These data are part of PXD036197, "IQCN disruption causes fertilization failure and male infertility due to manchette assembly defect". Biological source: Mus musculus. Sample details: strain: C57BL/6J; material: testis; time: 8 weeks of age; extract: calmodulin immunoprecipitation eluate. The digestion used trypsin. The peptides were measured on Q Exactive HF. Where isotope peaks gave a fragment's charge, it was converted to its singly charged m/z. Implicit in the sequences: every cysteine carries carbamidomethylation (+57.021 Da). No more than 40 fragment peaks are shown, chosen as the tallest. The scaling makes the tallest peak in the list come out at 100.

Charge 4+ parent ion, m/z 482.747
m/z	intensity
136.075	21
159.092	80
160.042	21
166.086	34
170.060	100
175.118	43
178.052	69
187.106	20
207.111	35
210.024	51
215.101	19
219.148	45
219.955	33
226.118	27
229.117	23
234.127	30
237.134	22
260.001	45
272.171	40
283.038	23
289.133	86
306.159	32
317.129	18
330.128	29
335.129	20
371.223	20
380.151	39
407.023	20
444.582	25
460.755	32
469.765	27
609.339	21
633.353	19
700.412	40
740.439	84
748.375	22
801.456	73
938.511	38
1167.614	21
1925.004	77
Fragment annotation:
m/z 159.092: W immonium
m/z 175.118: y1
m/z 272.171: y2
m/z 306.159: a2
m/z 330.128: int VDD
m/z 460.755: y8-H2O++
m/z 469.765: y8++
m/z 633.353: y11++
m/z 700.412: y6
m/z 748.375: y13++
m/z 801.456: y7
m/z 938.511: y8
Rank 1: WFVDDVEVHTAQTKPR - 90%
Mods: none | Calculated mass: 1926.9588 Da | Cleavages seen: 7 of 15 | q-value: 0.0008 | Order taken from the database: W1-V3, V6-V8, A11-K14